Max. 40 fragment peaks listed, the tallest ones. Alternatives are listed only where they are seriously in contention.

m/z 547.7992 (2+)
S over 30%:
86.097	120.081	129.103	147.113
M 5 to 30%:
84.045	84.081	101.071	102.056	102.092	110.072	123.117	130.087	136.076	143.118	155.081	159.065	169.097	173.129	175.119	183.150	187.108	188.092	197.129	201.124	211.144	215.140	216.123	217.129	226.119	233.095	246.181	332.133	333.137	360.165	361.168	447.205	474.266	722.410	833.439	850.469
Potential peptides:
  FPQFSEIVK (confidence 0.99)
Mods: none | Molecular formula: C53H79N11O14 | Monoisotopic mass: 1093.5808 Da | Error: +2.8 ppm | Matched intensity: 52% | Bond coverage: 5 of 8 | Protein match: V-type proton ATPase subunit B 1 (vha-12, Q19626) | Organism: Caenorhabditis elegans | Precursor neutral mass: 1093.584 Da | Stretches of unproven order: F4-I7
Peak labels: 84.05 [imm. E-H2O] | 84.08 [imm. K-NH3] | 86.10 [imm. L/I] | 101.07 [imm. Q] | 102.06 [imm. E] | 120.08 [imm. F] | 129.10 [y1-H2O] | 130.09 [y1-NH3] | 147.11 [y1] | 246.18 [y2] | 474.27 [y8(2+)] | 722.41 [y6] | 833.44 [y7-NH3] | 850.47 [y7]

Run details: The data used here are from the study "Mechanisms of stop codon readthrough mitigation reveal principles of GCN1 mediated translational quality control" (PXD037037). The study covers Caenorhabditis elegans and Homo sapiens. Proteolysis: trypsin. MS2 spectra: HCD, acquired on Q Exactive HF.